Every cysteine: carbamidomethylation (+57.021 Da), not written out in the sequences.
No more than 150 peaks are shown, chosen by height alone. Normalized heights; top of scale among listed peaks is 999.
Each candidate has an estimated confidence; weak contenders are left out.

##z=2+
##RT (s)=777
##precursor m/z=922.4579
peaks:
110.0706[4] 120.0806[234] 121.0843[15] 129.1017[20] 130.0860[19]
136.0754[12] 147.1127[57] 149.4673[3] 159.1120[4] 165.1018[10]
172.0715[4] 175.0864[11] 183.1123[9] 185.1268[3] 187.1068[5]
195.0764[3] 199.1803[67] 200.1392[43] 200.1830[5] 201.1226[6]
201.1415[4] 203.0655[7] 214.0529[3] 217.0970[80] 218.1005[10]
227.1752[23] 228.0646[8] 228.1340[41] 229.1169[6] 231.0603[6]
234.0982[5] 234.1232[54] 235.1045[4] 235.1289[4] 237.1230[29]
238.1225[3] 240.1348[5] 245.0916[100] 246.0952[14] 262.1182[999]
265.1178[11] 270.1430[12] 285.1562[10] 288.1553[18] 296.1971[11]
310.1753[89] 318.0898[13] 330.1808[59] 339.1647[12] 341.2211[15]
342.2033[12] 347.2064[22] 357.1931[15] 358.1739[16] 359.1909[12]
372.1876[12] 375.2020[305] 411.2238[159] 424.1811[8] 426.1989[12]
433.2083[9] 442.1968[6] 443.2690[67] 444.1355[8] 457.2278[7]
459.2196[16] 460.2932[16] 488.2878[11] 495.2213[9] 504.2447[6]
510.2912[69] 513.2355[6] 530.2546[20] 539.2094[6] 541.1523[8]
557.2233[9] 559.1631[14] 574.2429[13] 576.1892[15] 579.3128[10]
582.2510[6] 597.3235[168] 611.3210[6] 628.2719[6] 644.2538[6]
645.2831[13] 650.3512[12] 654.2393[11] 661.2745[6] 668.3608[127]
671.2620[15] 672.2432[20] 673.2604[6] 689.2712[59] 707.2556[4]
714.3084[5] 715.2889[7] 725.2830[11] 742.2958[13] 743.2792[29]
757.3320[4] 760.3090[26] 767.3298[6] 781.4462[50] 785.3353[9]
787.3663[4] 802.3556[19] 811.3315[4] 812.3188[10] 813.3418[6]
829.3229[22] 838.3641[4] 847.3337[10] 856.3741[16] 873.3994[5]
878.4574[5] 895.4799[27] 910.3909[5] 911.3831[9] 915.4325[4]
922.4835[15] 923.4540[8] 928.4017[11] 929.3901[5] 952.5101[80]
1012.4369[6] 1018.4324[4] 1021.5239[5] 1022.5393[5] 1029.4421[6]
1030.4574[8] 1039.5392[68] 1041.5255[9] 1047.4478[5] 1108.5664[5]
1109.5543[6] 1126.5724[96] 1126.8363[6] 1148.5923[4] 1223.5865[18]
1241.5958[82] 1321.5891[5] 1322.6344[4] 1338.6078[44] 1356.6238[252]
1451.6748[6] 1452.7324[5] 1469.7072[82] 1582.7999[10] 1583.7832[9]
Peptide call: FNLIDDSSGNLASVTYK (0.99)
Modified residues: none; Theoretical neutral mass: 1842.9000 Da; Mass error: +0.7 ppm; Matched intensity: 79%; Backbone bonds with an ion: 15 of 16; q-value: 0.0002; Precursor neutral mass: 1842.901 Da; Order not shown by the fragments: F1-N2
Peak identities: 120.0806 -> immonium F | 121.0843 -> immonium F 13C | 129.1017 -> y1-H2O | 130.0860 -> y1-NH3 | 136.0754 -> immonium Y | 147.1127 -> y1 | 159.1120 -> internal SV-CO | 172.0715 -> internal GN | 183.1123 -> internal VT-H2O | 185.1268 -> internal LA | 187.1068 -> internal SV | 199.1803 -> internal LI-CO | 200.1392 -> internal NL-CO | 200.1830 -> internal LI-CO 13C | 201.1226 -> internal VT | 201.1415 -> internal NL-CO 13C | 203.0655 -> internal DS | 227.1752 -> internal LI | 228.1340 -> internal NL | 229.1169 -> internal ID | 231.0603 -> internal DD | 234.1232 -> a2 | 235.1289 -> a2 13C | 237.1230 -> internal TY-CO | 245.0916 -> b2-NH3 | 246.0952 -> b2-NH3 13C | 262.1182 -> b2 | 265.1178 -> internal TY | 270.1430 -> internal SVT-H2O | 285.1562 -> internal GNL | 288.1553 -> internal SVT | 310.1753 -> y2 | 342.2033 -> internal LID | 347.2064 -> a3 | 357.1931 -> b3-H2O | 358.1739 -> b3-NH3 | 359.1909 -> internal ASVT | 372.1876 -> internal SGNL | 375.2020 -> b3 | 411.2238 -> y3 | 457.2278 -> internal LIDD | 460.2932 -> a4 | 488.2878 -> b4 | 510.2912 -> y4 | 579.3128 -> y5-H2O | 597.3235 -> y5 | 650.3512 -> y6-H2O | 668.3608 -> y6 | 781.4462 -> y7 | 787.3663 -> b7-H2O | 878.4574 -> y8-NH3 | 895.4799 -> y8 | 952.5101 -> y9 | 1021.5239 -> y10-H2O | 1039.5392 -> y10 | 1108.5664 -> y11-H2O | 1109.5543 -> y11-NH3 | 1126.5724 -> y11 | 1223.5865 -> y12-H2O | 1241.5958 -> y12 | 1338.6078 -> y13-H2O | 1356.6238 -> y13 | 1469.7072 -> y14 | 1582.7999 -> y15

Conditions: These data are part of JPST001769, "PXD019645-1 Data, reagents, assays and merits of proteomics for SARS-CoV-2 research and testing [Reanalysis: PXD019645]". The digesting enzyme was trypsin. Instrument for these spectra: Orbitrap Fusion Lumos.